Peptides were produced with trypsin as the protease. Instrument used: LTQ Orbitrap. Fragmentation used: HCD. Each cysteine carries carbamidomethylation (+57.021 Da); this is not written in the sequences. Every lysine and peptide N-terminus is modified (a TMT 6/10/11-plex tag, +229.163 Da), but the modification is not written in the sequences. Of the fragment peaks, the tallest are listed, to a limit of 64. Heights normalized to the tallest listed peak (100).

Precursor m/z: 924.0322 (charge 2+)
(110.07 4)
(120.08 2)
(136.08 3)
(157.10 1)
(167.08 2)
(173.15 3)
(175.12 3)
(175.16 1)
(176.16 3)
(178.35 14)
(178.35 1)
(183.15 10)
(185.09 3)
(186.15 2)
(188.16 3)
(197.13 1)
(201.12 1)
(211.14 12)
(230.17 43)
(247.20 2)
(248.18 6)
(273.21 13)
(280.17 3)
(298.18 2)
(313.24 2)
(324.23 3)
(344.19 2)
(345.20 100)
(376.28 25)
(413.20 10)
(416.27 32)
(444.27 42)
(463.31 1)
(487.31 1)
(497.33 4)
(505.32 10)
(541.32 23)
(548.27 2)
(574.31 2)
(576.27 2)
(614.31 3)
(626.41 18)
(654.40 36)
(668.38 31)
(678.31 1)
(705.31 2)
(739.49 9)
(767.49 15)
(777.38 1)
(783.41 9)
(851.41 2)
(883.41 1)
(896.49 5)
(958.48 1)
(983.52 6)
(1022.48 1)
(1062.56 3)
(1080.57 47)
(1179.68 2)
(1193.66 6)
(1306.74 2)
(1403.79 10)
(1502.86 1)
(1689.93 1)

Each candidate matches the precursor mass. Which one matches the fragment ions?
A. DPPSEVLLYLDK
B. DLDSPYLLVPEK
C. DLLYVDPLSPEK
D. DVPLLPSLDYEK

Candidate D, DVPLLPSLDYEK.

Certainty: very strong
Assignments: [(136.08, "imm(Y)"), (157.10, "int. PS-CO"), (167.08, "int. PS-H2O"), (183.15, "int. PL-CO"), (185.09, "int. PS"), (197.13, "int. VP"), (201.12, "int. SL"), (211.14, "int. PL"), (230.17, "intact tag"), (280.17, "int. LPS-H2O"), (298.18, "int. LPS"), (324.23, "int. PLL"), (345.20, "b1"), (376.28, "y1"), (413.20, "int. PSLD"), (416.27, "a2"), (444.27, "b2"), (487.31, "y2-H2O"), (505.32, "y2"), (541.32, "b3"), (576.27, "int. PSLDY"), (626.41, "a4"), (654.40, "b4"), (668.38, "y3"), (705.31, "int. PSLDYE"), (739.49, "a5"), (767.49, "b5"), (783.41, "y4"), (896.49, "y5"), (983.52, "y6"), (1062.56, "y7-H2O"), (1080.57, "y7"), (1179.68, "b9"), (1193.66, "y8"), (1306.74, "y9"), (1403.79, "y10"), (1502.86, "y11")]